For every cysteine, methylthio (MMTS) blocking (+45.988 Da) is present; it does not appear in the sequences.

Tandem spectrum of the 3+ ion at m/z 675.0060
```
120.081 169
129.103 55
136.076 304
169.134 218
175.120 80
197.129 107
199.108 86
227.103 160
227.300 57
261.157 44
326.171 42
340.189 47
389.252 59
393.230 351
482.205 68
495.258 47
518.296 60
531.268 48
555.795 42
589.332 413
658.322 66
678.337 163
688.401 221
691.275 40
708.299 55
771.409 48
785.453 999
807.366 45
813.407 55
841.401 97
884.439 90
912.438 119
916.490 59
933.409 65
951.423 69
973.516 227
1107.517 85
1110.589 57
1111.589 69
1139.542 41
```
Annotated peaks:
m/z 175.120: y1
m/z 389.252: y3
m/z 518.296: y4
m/z 589.332: y5
m/z 688.401: y6
m/z 785.453: y7
m/z 393.230: y7++
m/z 916.490: y8
m/z 973.516: y9
m/z 771.409: y15++
m/z 482.205: b4
m/z 708.299: b6
m/z 807.366: b7
m/z 951.423: b9
m/z 1107.517: b11
m/z 691.275: b6-NH3
m/z 933.409: b9-H2O
m/z 169.134: PV-CO internal
m/z 197.129: PV internal
m/z 199.108: PE-CO internal
m/z 227.103: PE internal
m/z 326.171: PEV internal
m/z 120.081: immonium F
m/z 136.076: immonium Y
Ranking:
1) YGFNPEVGSVGMPVAETIR [99%]
PTMs: none
Chemical formula: C90H139N23O28S
Theoretical neutral mass: 2021.9881 Da
Precursor mass error: +4.0 ppm
Matched intensity: 79%
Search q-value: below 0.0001
Precursor neutral mass: 2021.996 Da

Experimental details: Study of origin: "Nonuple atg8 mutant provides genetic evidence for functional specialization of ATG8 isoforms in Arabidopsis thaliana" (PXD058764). The sample is from Arabidopsis thaliana. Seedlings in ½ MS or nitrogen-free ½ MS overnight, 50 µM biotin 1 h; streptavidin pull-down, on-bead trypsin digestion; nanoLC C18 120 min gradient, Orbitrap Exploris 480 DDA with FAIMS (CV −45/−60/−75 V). Recorded for this sample: strain: Col-0; material: seedlings, 7-day-old; extract: streptavidin pull-down of biotinylated proteins, on-bead trypsin digest. The proteins were cleaved with trypsin. Data were collected with HCD fragmentation on Orbitrap Exploris 480.